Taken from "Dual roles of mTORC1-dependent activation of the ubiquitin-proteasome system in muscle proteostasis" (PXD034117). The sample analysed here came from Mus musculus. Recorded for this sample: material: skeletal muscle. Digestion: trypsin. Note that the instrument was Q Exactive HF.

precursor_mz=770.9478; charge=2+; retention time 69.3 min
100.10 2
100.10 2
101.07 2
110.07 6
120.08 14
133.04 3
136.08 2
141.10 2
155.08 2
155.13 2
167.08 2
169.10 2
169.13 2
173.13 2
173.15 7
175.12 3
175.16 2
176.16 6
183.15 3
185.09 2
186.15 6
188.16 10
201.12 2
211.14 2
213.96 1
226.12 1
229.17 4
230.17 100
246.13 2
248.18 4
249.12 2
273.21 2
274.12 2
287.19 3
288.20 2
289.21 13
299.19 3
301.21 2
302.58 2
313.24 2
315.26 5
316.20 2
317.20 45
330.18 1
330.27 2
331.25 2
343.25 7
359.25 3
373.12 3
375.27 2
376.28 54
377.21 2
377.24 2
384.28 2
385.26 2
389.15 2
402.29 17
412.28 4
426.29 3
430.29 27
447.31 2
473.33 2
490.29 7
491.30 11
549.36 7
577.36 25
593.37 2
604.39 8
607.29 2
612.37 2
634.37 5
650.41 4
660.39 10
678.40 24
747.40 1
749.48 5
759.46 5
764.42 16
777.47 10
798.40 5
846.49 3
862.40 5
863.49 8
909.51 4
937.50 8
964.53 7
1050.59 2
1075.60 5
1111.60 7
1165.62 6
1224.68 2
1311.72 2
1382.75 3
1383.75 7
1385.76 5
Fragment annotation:
ion	m/z
y1	376.28
y2	491.30
y3	604.39
y4	764.42
y5	863.49
y6	964.53
y7	1111.60
y8	1224.68
b1	317.20
b2	430.29
b3	577.36
b4	678.40
b5	777.47
b6	937.50
b7	1050.59
b8	1165.62
y1-NH3	359.25
y4-NH3	747.40
b2-H2O	412.28
b4-H2O	660.39
b5-H2O	759.46
a1	289.21
a2	402.29
a3	549.36
a4	650.41
a5	749.48
a6	909.51
int. TV-CO	173.13
int. TV	201.12
int. C[+57.0215]L-CO	246.13
int. FT	249.12
int. C[+57.0215]L	274.12
int. C[+57.0215]LD	389.15
Imm-F	120.08
Imm-C(cam)	133.04
intact tag	230.17
Putative IDs:
1) [+229.1629]-SIFTVC[+57.0215]LDK[+229.1629] - 0.99
Modified residues: a TMT 6/10/11-plex tag on the N-terminus, carbamidomethylation on C6 and a TMT 6/10/11-plex tag on K9
Molecular formula: C64[13C]8H119N13[15N]2O19S
Precursor mass error: +4.8 ppm
From protein: Carnitine O-acetyltransferase (Crat, P47934)
Location: 282-290
Species: Mus musculus
Observed mass: 1539.881 Da
Order taken from the database: none